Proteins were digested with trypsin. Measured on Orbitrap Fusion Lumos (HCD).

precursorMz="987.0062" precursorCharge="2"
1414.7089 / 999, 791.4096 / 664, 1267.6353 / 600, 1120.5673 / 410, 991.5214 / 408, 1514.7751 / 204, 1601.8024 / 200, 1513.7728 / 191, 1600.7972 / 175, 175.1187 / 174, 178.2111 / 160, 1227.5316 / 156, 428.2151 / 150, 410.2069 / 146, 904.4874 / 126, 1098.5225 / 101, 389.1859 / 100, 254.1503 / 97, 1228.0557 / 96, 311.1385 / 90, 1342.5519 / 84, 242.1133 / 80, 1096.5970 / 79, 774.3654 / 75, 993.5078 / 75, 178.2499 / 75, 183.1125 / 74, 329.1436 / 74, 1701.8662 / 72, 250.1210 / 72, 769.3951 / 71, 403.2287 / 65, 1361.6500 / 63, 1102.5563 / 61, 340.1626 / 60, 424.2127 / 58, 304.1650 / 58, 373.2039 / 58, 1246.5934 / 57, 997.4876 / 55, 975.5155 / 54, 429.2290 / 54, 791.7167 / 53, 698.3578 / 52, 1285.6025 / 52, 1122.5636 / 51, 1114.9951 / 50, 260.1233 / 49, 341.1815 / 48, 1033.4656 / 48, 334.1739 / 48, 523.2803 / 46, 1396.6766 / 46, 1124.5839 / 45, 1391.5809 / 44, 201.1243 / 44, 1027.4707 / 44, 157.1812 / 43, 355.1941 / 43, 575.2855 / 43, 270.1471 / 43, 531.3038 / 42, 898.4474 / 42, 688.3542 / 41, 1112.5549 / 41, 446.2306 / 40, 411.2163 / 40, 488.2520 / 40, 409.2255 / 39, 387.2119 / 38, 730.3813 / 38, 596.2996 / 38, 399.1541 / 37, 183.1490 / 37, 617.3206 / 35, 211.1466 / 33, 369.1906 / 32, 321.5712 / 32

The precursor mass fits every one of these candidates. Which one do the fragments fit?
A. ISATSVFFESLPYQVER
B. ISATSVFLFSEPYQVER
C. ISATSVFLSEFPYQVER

Selected: A, ISATSVFFESLPYQVER. Tally of matched b and y ions: 14 for A, 11 for B and 11 for C.

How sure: 99%
Ion assignments:
- y1, 175.1187
- y2, 304.1650
- y3, 403.2287
- y6, 791.4096
- y7, 904.4874
- y8, 991.5214
- y9, 1120.5673
- y10, 1267.6353
- y11, 1414.7089
- y12, 1513.7728
- y13, 1600.7972
- y14, 1701.8662
- b2, 201.1243
- b4, 373.2039
- y6-17, 774.3654
- y9-18, 1102.5563
- y11-18, 1396.6766
- b2-18, 183.1125
- b3-18, 254.1503
- b4-18, 355.1941
- b7-18, 688.3542
- LP-28 internal, 183.1490
- LP internal, 211.1466
- SAT-18 internal, 242.1133
- SAT internal, 260.1233
- PYQ internal, 389.1859
- PYQV internal, 488.2520
- y12 iso1, 1514.7751
- y13 iso1, 1601.8024